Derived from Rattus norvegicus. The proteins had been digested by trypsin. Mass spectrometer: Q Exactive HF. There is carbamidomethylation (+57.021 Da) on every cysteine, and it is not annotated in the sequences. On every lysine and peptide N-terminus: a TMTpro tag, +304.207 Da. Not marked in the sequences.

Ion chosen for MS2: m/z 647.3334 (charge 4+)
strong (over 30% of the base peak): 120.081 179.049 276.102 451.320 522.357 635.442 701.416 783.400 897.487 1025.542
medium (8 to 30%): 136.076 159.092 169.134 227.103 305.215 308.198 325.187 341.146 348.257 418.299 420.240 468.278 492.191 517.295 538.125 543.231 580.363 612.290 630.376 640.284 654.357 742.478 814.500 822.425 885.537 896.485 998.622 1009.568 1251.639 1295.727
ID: YWELIYEDCM[Oxidation]DLIAK
P(correct): 0.99
Formula: C106[13C]14H182N20[15N]4O34S2; Theoretical neutral mass: 2585.3043 Da; Share of listed intensity explained: 39%; Backbone bonds with an ion: 8 of 14; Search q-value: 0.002; Order taken from the database: Y6-L12
Peak identities: 451.320 y1; 522.357 y2; 635.442 y3; 468.278 b1; 654.357 b2; 783.400 b3; 896.485 b4; 1009.568 b5; 538.125 internal-DCM[Oxidation]D; 136.076 immonium Y; 159.092 immonium W; 305.215 cleaved tag